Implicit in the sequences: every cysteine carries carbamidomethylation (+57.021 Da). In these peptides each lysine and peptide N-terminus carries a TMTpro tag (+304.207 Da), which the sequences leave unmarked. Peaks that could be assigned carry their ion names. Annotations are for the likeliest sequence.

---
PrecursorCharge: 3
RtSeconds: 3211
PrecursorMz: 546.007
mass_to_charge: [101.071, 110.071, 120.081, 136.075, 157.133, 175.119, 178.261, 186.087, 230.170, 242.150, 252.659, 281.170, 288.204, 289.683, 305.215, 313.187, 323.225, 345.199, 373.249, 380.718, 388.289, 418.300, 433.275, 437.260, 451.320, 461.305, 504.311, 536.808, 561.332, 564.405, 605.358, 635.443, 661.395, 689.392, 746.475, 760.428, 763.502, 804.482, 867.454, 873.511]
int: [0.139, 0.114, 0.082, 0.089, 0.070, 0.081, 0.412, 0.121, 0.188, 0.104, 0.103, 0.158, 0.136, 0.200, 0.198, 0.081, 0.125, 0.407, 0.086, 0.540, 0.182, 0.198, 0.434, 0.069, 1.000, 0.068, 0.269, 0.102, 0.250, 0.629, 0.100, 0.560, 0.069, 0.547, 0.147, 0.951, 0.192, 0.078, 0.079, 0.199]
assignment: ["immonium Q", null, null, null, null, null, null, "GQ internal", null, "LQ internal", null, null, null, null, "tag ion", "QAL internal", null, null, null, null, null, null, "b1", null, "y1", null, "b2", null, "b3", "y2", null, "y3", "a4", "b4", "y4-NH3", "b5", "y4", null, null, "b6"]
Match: QAGQALQALK (prob. 99%)
Modifications: only the fixed ones
Elemental formula: C60[13C]14H128N16[15N]4O20
Backbone bonds with an ion: 9 of 9
Source protein: Interferon-induced very large GTPase 1 (Gvin1, Q80SU7)
Position in protein: 104-113
Organism: Mus musculus
Neutral mass: 1634.999 Da
Order not fixed by the main ion series: none

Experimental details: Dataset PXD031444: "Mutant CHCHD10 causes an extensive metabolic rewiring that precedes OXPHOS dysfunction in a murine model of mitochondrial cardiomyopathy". The origin of the sample is Mus musculus. Conditions of this sample: material: heart. Proteolysis: trypsin. Acquisition details: instrument Orbitrap Fusion Lumos, fragmentation HCD.